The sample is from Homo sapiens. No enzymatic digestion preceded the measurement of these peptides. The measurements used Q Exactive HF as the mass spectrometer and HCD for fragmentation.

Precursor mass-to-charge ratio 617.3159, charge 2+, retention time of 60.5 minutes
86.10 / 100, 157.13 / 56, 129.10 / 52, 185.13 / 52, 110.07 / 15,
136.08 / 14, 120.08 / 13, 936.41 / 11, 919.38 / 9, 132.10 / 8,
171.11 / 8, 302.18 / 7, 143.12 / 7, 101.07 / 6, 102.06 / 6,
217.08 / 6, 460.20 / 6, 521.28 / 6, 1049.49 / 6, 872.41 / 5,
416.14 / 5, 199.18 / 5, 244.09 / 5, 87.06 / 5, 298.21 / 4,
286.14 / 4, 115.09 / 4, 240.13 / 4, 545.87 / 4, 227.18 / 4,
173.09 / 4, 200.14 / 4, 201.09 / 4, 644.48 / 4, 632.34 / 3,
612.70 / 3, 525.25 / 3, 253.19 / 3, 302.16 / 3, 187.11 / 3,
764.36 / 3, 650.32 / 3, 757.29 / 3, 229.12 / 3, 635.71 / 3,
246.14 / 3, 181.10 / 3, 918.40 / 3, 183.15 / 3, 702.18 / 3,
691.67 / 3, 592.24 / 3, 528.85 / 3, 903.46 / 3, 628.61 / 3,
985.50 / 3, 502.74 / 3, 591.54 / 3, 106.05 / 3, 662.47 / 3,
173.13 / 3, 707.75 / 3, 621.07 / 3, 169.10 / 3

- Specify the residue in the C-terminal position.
  Leucine or isoleucine (L/I)

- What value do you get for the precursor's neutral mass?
  1232.617 Da, which is the difference m/z − 1.00728 multiplied by 2.

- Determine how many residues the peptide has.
  The peptide is 11 residues long.

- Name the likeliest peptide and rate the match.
  ALLGDNEKM[Oxidation]NL
Chance of being right: 0.99
Alternative assignments: none close

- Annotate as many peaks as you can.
  86.10 -> Imm-L/I, 87.06 -> Imm-N, 102.06 -> Imm-E, 132.10 -> y1, 143.12 -> int(LG-CO), 157.13 -> a2, 171.11 -> int(LG), 185.13 -> b2, 199.18 -> int(LL-CO), 227.18 -> int(LL), 229.12 -> y2-NH3, 244.09 -> int(NE), 246.14 -> y2, 286.14 -> int(LGD), 298.21 -> b3, 416.14 -> int(GDNE), 460.20 -> y8-NH3++, 521.28 -> y4, 525.25 -> y9++, 650.32 -> y5, 764.36 -> y6, 872.41 -> y8-CH4SO, 918.40 -> y8-H2O, 919.38 -> y8-NH3, 936.41 -> y8, 985.50 -> y9-CH4SO, 1049.49 -> y9